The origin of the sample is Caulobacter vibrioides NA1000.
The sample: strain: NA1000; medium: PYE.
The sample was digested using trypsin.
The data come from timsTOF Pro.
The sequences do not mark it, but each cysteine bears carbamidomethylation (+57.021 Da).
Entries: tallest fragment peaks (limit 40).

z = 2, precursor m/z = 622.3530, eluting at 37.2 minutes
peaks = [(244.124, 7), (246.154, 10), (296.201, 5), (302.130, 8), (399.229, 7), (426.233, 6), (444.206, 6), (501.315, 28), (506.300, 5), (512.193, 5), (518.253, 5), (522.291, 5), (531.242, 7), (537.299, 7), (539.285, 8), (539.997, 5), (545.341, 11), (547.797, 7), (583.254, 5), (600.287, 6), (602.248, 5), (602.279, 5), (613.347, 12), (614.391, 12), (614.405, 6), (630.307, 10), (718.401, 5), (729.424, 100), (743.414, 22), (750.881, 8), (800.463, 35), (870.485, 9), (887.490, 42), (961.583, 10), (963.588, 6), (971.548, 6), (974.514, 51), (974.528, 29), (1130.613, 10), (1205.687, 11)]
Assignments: y2 at 246.154, y5 at 501.315, y6 at 614.405, y7 at 729.424, y8 at 800.463, y9 at 887.490, y10 at 974.528, y11 2+ at 537.299, y12 at 1130.613, b7 at 630.307, b5-H2O at 426.233, parent-H2O 2+ at 613.347
Best hit: LGVSSADIAAIAR (near certain)
Elemental formula: C53H94N16O18 | Error: -1.4 ppm | Intensity explained: 54% | Cleavages seen: 9 of 12 | Precursor neutral mass: 1242.691 Da | Residues whose order the peaks leave open: A9-I11, A12-R13